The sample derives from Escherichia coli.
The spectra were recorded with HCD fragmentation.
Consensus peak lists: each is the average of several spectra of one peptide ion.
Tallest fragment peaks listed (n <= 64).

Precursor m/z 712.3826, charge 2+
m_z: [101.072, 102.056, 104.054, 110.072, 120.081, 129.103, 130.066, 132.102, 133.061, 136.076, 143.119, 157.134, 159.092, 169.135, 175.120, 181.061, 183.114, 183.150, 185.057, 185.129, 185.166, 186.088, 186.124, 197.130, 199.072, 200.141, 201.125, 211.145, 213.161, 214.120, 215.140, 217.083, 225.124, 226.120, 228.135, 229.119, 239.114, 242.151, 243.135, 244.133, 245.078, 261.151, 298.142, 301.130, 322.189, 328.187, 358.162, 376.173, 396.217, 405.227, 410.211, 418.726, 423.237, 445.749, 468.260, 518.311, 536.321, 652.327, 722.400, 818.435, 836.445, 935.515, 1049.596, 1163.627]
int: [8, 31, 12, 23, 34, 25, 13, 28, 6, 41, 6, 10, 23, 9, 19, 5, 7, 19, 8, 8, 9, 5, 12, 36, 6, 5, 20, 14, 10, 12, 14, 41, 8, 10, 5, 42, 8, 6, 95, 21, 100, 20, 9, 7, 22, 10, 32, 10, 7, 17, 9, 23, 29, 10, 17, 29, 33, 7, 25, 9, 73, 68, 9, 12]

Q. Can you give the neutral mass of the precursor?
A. First m/z − 1.00728, then × 2: 1422.751 Da.

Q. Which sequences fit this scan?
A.
1) AIHTLWNVLDEL, probability 0.99

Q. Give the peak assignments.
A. immonium E 102.056 | immonium H 110.072 | y1 132.102 | a2 157.134 | immonium W 159.092 | b2 185.129 | internal-VL-CO 185.166 | internal-NV-CO 186.124 | internal-TL-H2O 197.130 | internal-LD-CO 201.125 | internal-VL 213.161 | internal-NV 214.120 | internal-TL 215.140 | internal-DE-CO 217.083 | internal-LD 229.119 | internal-HT 239.114 | y2-H2O 243.135 | internal-DE 245.078 | internal-WN 301.130 | b3 322.189 | internal-VLD 328.187 | y3-H2O 358.162 | y3 376.173 | b4-H2O 405.227 | b7-NH3^2+ 410.211 | b7^2+ 418.726 | b4 423.237 | b8^2+ 468.260 | b5-H2O 518.311 | b5 536.321 | b6 722.400 | b7-H2O 818.435 | b7 836.445 | b8 935.515 | b10 1163.627

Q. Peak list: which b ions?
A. b2, b3, b4, b5, b6, b7, b8 and b10.

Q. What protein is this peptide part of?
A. 2,3-bisphosphoglycerate-dependent phosphoglycerate mutase (gpmA, P62707), residues 63 to 74.

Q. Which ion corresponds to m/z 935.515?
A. m/z 935.515 is due to b8, that is, the first 8 residues (AIHTLWNV), charge 1+.

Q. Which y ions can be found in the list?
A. y1 and y3.